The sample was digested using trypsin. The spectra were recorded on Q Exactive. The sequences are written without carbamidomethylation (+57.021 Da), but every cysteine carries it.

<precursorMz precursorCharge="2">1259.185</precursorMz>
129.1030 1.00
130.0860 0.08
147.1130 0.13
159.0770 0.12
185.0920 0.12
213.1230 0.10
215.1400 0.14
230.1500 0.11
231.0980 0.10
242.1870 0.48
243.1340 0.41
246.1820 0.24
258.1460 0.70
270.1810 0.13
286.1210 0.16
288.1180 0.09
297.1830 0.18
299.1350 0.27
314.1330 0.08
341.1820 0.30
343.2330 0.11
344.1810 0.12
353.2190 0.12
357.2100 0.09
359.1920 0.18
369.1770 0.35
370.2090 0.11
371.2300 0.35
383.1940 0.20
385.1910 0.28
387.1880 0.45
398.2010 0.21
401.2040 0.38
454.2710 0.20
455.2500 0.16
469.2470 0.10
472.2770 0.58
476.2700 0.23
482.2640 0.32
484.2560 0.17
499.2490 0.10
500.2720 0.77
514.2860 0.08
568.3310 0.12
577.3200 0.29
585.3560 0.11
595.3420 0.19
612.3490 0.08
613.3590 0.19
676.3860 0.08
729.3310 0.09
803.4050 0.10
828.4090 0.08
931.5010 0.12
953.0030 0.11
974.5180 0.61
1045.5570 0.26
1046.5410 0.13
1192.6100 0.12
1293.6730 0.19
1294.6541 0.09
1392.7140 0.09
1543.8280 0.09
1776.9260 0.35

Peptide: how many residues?
The peptide has 24 residues.

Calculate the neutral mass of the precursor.
Using (m/z − 1.00728) × 2, the mass is 2516.355 Da.

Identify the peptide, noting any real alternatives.
IETGVLKPGMVVTFAPSNVTTEVK
Match probability: 0.99

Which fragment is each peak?
129.1030 [y1-H2O] | 130.0860 [y1-NH3] | 147.1130 [y1] | 159.0770 [TG internal] | 185.0920 [PS internal] | 215.1400 [a2] | 231.0980 [ET internal] | 242.1870 [LK internal] | 243.1340 [b2] | 246.1820 [y2] | 258.1460 [TGV internal] | 270.1810 [GVL internal] | 286.1210 [PGM internal] | 288.1180 [ETG internal] | 299.1350 [PSN internal] | 344.1810 [b3] | 357.2100 [y3-H2O] | 371.2300 [TGVL internal] | 383.1940 [b4-H2O] | 385.1910 [PGMV internal] | 387.1880 [ETGV internal] | 398.2010 [PSNV internal] | 401.2040 [b4] | 472.2770 [a5] | 476.2700 [y4] | 482.2640 [b5-H2O] | 484.2560 [PGMVV internal] | 499.2490 [PSNVT internal] | 500.2720 [b5] | 577.3200 [y5] | 595.3420 [b6-H2O] | 613.3590 [b6] | 676.3860 [y6] | 803.4050 [y15-NH3++] | 953.0030 [y18++] | 974.5180 [y9] | 1045.5570 [y10] | 1192.6100 [y11] | 1293.6730 [y12] | 1776.9260 [y17]

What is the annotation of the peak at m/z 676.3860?
m/z 676.3860 is due to y6, that is, the last 6 residues (VTTEVK), charge 1+.

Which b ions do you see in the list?
b2, b3, b4, b5 and b6.